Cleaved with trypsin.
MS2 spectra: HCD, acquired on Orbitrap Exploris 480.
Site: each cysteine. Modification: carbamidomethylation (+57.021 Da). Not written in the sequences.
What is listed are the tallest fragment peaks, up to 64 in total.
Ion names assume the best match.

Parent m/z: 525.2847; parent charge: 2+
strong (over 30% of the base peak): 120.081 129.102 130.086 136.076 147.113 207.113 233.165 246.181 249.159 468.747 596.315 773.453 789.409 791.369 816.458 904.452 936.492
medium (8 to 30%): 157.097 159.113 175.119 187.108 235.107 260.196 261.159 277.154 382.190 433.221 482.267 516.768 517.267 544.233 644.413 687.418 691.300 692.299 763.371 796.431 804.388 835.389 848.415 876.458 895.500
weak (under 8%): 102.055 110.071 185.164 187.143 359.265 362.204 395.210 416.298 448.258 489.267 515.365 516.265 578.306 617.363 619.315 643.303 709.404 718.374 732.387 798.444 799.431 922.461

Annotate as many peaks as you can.
120.081 [immonium F], 129.102 [y1-H2O+], 130.086 [y1-NH3+], 147.113 [y1+], 233.165 [a2+], 246.181 [y2+], 261.159 [b2+], 395.210 [y8++], 468.747 [y9++], 489.267 [y5+], 516.768 [precursor-NH3++], 617.363 [y6+], 732.387 [y7+], 789.409 [y8+], 804.388 [b8+]

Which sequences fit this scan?
1. IFGDKAGDVK - confident, 99%

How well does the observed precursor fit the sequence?
With a calculated m/z of 525.2849, the error comes to -0.4 ppm.